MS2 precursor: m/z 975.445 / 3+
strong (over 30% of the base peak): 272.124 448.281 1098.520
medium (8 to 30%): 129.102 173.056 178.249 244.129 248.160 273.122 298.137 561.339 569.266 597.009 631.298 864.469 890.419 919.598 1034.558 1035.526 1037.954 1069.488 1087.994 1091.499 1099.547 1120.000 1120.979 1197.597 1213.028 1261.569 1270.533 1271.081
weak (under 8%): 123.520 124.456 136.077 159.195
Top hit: DGVLDSVTDQDSKDSTYSM[+15.9949]SS[+27.9949]TLSLTK (prob. 0.15); else DGVLDSVTDQDSKDSTYSM[+15.9949]S[+27.9949]STLSLTK (prob. 0.15); else DGVLDSVTDQDSKDSTYSM[+15.9949]SST[+27.9949]LSLTK (prob. 0.05)
Observed mass: 2923.313 Da
Matched peaks (top candidate):
248.160	y2
448.281	y4
864.469	y8
1098.520	y10
631.298	y11²⁺
890.419	y16²⁺
1069.488	y19²⁺
1120.000	y20²⁺
1213.028	y22²⁺
173.056	b2
272.124	b3
129.102	y1-H2O
1197.597	y11-CH4SO
1087.994	y20-CH4SO²⁺
1261.569	y23-H2O²⁺
569.266	b6-H2O
244.129	a3
136.077	immonium Y

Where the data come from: Recorded for this sample: organism: Saccharomyces cerevisiae. Enzymatic digestion was performed using trypsin. Fragmentation was done with HCD.